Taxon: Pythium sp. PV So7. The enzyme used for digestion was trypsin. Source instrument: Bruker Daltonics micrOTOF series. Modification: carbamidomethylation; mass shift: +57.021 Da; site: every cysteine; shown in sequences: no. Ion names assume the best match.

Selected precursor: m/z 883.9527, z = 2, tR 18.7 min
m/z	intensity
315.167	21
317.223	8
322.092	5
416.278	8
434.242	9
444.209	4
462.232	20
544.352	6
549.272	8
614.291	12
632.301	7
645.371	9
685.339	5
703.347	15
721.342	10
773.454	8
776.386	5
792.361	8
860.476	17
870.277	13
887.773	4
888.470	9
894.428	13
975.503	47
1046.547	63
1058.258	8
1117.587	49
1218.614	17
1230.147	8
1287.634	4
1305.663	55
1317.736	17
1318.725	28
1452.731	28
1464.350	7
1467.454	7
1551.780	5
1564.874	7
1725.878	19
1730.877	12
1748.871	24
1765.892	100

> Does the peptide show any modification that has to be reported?
Modifications to report: none.

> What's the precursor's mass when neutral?
The calculation (m/z − 1.00728) × 2 returns 1765.891 Da.

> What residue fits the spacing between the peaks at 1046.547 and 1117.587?
The peaks are 71.040 apart, matching alanine (A) with residue mass 71.037.

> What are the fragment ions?
317.22: y3
544.35: y5
773.45: y7
860.48: y8
975.50: y9
1046.55: y10
1117.59: y11
1218.61: y12
1305.66: y13
1452.73: y14
1551.78: y15
315.17: b3
462.23: b4
549.27: b5
721.34: b7
1287.63: y13-H2O
632.30: b6-H2O
703.35: b7-H2O
434.24: a4

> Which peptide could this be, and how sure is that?
SQVFSTAADSQTQVGIK 99%